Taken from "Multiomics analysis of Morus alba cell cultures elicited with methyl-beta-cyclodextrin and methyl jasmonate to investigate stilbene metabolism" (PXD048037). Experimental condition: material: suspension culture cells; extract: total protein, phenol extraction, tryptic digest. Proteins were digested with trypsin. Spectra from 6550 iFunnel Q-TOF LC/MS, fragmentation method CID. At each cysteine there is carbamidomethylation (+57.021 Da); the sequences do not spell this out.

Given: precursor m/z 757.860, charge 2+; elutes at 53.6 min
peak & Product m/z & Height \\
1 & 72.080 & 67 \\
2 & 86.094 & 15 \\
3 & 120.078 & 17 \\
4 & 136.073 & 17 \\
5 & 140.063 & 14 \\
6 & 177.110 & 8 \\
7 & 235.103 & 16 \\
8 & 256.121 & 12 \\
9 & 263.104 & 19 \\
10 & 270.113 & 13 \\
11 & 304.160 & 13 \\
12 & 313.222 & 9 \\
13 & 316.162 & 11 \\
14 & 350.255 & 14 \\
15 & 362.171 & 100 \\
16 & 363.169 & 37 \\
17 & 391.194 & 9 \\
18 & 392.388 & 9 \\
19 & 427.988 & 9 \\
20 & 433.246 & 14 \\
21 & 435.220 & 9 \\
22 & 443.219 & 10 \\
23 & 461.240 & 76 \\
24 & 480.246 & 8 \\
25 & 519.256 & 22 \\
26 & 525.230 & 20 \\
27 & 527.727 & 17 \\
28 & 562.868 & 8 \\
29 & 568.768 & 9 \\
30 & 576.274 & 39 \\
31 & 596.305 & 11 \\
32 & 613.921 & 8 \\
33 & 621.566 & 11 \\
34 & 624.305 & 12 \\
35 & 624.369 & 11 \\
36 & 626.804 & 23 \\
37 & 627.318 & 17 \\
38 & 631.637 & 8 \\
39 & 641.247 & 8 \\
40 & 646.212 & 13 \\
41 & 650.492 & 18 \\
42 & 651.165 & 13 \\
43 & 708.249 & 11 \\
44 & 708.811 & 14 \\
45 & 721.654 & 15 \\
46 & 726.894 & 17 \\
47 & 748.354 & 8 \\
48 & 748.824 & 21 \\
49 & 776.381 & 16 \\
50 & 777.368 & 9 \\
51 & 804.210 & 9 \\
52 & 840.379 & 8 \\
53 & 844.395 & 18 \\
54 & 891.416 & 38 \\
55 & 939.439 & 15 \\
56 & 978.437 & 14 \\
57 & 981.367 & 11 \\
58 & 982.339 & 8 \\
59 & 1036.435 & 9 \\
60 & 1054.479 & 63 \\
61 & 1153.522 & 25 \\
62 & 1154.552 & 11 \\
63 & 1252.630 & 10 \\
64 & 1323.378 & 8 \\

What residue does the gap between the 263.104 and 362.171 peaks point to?
The distance between the peaks is 99.067, which fits the residue mass of valine (V), 99.068.

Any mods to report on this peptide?
No modification to report.

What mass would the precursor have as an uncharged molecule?
The neutral mass is 1513.705 Da, from (m/z − 1.00728) × 2.

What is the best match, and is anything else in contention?
FDVVYDTVGQSER
Chance of being right: 0.99

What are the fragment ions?
y2+ 304.160
y3+ 391.194
y4+ 519.256
y5+ 576.274
y7+ 776.381
y8+ 891.416
y9+ 1054.479
y11+ 1252.630
y11++ 626.804
b2+ 263.104
b3+ 362.171
b4+ 461.240
b5+ 624.305
b7+ 840.379
b8+ 939.439
y10-NH3++ 568.768
a4+ 433.246
a5+ 596.305
imm V 72.080
imm Y 136.073

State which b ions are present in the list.
b2, b3, b4, b5, b7 and b8.

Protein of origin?
Quinone oxidoreductase-like protein (L484_020499, W9S8N9, Morus notabilis), residues 222 to 234 (not unique: other genes encoding it, 1).